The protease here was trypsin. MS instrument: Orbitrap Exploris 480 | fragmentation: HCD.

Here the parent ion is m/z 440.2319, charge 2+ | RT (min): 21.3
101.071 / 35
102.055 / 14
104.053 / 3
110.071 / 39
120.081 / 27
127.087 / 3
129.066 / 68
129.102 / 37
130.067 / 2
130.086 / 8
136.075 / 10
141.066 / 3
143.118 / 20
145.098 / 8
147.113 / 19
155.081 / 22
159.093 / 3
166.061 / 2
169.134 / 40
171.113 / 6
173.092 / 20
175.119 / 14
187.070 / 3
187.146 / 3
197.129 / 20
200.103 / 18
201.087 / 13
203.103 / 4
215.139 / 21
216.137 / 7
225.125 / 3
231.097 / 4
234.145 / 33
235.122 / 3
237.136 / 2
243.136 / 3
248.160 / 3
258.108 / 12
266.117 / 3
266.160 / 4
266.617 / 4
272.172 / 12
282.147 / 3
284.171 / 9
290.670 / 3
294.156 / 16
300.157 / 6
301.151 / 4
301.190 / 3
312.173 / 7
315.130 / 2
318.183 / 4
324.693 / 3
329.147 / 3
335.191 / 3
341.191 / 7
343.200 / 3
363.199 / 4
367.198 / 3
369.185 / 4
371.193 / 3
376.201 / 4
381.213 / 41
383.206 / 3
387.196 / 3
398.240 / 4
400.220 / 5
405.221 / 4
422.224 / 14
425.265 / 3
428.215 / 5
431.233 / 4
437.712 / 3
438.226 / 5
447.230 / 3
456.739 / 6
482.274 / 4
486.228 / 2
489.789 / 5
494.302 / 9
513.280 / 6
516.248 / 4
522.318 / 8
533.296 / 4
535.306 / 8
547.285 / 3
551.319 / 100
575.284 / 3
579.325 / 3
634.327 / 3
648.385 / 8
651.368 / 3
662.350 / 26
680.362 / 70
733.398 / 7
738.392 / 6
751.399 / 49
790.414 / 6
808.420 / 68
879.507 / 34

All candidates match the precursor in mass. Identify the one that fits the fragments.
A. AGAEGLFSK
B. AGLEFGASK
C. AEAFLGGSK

Candidate A.

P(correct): 0.99
Explained peaks:
a2 101.07
immonium E 102.06
immonium F 120.08
b2 129.07
y1-H2O 129.10
y1-NH3 130.09
internal GL-CO 143.12
y1 147.11
internal GL 171.11
internal AE-CO 173.09
internal EG 187.07
b3 200.10
internal AE 201.09
y2-H2O 216.14
y2 234.15
internal GAE 258.11
internal EGL-H2O 282.15
internal EGL 300.16
a4 301.15
internal GAEG 315.13
internal GLF 318.18
b4 329.15
y3-H2O 363.20
y7-H2O^2 367.20
internal AEGL 371.19
y7^2 376.20
y3 381.21
y4 494.30
y5 551.32
y6-H2O 662.35
y6 680.36
y7 751.40
y8-H2O 790.41
y8 808.42